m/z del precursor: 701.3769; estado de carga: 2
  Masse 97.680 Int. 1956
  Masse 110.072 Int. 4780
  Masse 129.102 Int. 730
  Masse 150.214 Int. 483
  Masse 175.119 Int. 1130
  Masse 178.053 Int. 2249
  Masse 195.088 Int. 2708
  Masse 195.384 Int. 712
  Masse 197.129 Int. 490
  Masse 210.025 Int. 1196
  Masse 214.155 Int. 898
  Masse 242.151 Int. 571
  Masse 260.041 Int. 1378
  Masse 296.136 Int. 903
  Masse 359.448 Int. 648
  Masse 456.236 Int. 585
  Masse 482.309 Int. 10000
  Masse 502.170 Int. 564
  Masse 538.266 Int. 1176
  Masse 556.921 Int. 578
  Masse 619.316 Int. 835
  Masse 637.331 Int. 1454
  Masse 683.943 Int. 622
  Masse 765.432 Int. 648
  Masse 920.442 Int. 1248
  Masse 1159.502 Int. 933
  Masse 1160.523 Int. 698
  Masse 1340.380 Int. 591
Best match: HGTLEVPADPPLR
Conf.: 99%
Competing matches: none
Modifications: none; Chemical formula: C62H100N18O19; Matched intensity: 62%; Bonds covered: 6 of 12; Precursor neutral mass: 1400.739 Da
Peak labels: y1 175.119; y4 482.309; y7 765.432; b2 195.088; b3 296.136; b5 538.266; b6 637.331; b9 920.442; b6-H2O 619.316; internal-VP 197.129; imm H 110.072

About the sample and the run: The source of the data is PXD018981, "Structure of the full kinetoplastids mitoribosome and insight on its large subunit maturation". Species in the dataset: Leishmania tarentolae and Trypanosoma cruzi cruzi. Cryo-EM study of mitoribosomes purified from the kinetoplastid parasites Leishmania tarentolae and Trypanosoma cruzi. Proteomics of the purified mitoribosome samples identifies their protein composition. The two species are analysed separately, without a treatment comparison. Proteins were subjected to digestion with trypsin. Source instrument: Q Exactive.